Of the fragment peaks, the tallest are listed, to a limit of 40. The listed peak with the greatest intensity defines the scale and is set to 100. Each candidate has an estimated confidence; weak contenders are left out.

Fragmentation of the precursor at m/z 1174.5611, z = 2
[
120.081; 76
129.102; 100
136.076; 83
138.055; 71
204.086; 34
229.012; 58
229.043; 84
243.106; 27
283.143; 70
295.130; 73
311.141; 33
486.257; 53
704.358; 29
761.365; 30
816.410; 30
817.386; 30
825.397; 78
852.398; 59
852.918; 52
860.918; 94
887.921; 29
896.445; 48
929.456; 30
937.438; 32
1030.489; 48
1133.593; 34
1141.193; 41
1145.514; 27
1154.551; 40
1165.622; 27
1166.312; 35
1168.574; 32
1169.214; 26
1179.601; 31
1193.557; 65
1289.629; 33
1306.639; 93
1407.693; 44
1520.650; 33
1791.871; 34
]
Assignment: KELDPTNMTYITNQAAVYFE [0.99]
Formula: C105H158N24O35S
Theoretical neutral mass: 2347.1042 Da
Precursor error: +1.5 ppm
Share of listed intensity explained: 57%
Bonds covered: 11 of 19
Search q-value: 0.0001
Organism: Homo sapiens
Marked peaks:
[
120.081; 76 = Imm-F
129.102; 100 = unassigned
136.076; 83 = Imm-Y
138.055; 71 = unassigned
204.086; 34 = unassigned
229.012; 58 = unassigned
229.043; 84 = unassigned
243.106; 27 = unassigned
283.143; 70 = internal YF-CO
295.130; 73 = y2
311.141; 33 = internal YF
486.257; 53 = b4
704.358; 29 = b12++
761.365; 30 = b13++
816.410; 30 = unassigned
817.386; 30 = unassigned
825.397; 78 = b14++
852.398; 59 = b15-NH3++
852.918; 52 = unassigned
860.918; 94 = b15++
887.921; 29 = b16-NH3++
896.445; 48 = b16++
929.456; 30 = b8
937.438; 32 = unassigned
1030.489; 48 = b9
1133.593; 34 = unassigned
1141.193; 41 = unassigned
1145.514; 27 = unassigned
1154.551; 40 = unassigned
1165.622; 27 = unassigned
1166.312; 35 = unassigned
1168.574; 32 = unassigned
1169.214; 26 = unassigned
1179.601; 31 = unassigned
1193.557; 65 = b10
1289.629; 33 = b11-NH3
1306.639; 93 = b11
1407.693; 44 = b12
1520.650; 33 = unassigned
1791.871; 34 = b16
]

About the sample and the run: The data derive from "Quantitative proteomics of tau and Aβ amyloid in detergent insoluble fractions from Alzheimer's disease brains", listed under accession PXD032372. Taxon: Homo sapiens. Experimental condition: material: frontal cortex; clinical group: Alzheimer's disease. Enzymatic digestion was performed using Lys-N. Fragmentation: HCD; instrument: Orbitrap Eclipse.